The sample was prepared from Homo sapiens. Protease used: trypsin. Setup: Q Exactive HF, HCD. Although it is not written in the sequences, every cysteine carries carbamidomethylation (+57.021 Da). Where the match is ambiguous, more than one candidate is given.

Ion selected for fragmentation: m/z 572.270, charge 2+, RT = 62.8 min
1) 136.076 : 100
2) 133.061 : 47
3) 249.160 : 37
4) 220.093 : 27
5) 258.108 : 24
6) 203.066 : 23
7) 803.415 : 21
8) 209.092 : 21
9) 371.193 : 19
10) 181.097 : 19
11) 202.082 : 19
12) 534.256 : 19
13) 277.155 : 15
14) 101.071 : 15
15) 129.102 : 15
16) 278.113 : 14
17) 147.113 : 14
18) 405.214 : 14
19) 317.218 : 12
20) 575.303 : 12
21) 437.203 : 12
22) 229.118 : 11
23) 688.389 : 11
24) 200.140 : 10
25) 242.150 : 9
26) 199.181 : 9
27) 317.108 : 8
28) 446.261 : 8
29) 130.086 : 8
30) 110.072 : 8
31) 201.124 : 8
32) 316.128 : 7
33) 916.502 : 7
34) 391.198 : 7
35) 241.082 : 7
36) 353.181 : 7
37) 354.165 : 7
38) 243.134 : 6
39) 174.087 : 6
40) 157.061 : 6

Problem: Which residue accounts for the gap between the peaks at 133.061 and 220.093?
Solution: The residue mass of serine (S) is 87.032, which matches the gap of 87.032.

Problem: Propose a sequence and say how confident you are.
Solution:
- YLQEIYNSN: 99%

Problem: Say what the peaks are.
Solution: 136.076 imm Y; 133.061 y(1); 249.160 a(2); 220.093 y(2); 258.108 internal-QE; 203.066 y(2)-NH3; 371.193 internal-LQE; 202.082 y(2)-H2O; 534.256 b(4); 277.155 b(2); 101.071 imm Q; 278.113 internal-YN; 405.214 b(3); 242.150 internal-LQ; 317.108 y(3)-NH3; 316.128 y(3)-H2O; 391.198 internal-IYN; 353.181 internal-LQE-H2O; 243.134 internal-EI

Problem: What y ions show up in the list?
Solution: y1 and y2.

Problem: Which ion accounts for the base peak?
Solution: m/z 136.076 is identified as imm Y, representing the immonium ion of tyrosine.

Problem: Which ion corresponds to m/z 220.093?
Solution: The signal at m/z 220.093 is annotated y(2): the last 2 residues (SN), charge 1+.

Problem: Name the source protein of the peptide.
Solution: Fibrinogen gamma chain (FGG, P02679), residues 135 to 143.